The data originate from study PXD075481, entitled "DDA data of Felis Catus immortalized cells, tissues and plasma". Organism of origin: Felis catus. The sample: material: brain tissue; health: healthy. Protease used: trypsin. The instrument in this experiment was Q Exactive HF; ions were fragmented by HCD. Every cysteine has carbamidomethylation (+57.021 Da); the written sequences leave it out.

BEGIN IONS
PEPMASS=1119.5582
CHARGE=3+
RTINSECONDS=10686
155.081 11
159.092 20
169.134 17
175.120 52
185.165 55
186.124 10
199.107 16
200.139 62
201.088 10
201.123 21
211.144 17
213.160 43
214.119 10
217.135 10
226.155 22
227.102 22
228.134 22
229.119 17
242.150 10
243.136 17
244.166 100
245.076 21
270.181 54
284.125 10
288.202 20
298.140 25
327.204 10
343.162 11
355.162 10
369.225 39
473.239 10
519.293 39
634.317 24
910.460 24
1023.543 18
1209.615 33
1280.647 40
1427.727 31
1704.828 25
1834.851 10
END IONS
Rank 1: LVGVGPEALGLQEFLEGGYFAGELYLDESKR [very likely, 90%]
Formula: C154H234N36O48; Intensity explained: 63%; Cleavages seen: 11 of 30; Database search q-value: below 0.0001; Species: Felis catus; Measured neutral mass: 3355.653 Da; Order not fixed by the main ion series: L1-V2, V4-E16, G17-Y19, G22-E23, Y25-L26, E28-K30
What each peak is:
175.120 y1
519.293 y4
634.317 y5
910.460 y7
1023.543 y8
1209.615 y10
1280.647 y11
1427.727 y12
1704.828 y15
213.160 b2
270.181 b3
185.165 a2
155.081 internal GP
199.107 internal PE-CO
201.088 internal EA
201.123 internal LD-CO
214.119 internal GVG
227.102 internal PE
229.119 internal LD
242.150 internal LQ
243.136 internal LE
245.076 internal DE
284.125 internal GPE
298.140 internal PEA
355.162 internal GPEA